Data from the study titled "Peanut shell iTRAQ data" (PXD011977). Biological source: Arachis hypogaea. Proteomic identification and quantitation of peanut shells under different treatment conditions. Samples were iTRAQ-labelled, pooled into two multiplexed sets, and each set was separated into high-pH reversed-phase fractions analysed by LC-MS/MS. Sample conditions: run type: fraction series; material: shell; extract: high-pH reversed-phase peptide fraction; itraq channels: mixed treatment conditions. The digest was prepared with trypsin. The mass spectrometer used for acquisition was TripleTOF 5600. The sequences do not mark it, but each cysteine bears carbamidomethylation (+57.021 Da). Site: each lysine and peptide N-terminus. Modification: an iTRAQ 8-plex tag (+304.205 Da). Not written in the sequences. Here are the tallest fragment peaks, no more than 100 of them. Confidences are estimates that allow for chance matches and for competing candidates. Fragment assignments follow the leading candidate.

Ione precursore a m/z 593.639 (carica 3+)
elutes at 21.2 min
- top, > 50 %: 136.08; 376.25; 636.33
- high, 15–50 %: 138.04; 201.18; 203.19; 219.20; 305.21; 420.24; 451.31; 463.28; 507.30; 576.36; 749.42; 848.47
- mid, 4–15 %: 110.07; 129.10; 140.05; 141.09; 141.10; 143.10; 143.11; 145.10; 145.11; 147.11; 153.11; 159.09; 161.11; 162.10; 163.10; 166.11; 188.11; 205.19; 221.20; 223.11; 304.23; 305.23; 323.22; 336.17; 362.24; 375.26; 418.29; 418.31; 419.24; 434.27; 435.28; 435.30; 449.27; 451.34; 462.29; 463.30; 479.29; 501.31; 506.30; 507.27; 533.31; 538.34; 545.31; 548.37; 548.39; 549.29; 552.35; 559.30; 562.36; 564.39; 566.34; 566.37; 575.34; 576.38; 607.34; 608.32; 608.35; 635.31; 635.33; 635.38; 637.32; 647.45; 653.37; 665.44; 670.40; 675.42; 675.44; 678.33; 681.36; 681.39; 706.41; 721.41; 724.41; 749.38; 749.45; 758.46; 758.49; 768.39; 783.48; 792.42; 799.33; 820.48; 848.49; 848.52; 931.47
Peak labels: [(451.31, "y1 +K"), (566.34, "y2 +D"), (681.36, "y3 +D"), (768.39, "y4 +S"), (931.47, "y5 +Y"), (376.25, "b1 +A"), (507.30, "b2 +M"), (636.33, "b3 +E"), (749.42, "b4 +I"), (848.49, "b5 +V"), (479.29, "a2"), (136.08, "immonium Y"), (305.21, "tag ion")]
Proposed peptide: AMEIVYSDDK (prob. 0.99)
Modifications: only the fixed ones
Explained intensity: 34%
Cleavages seen: 9 of 9
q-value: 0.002
Precursor neutral mass: 1777.895 Da
Residues the ladder does not order: none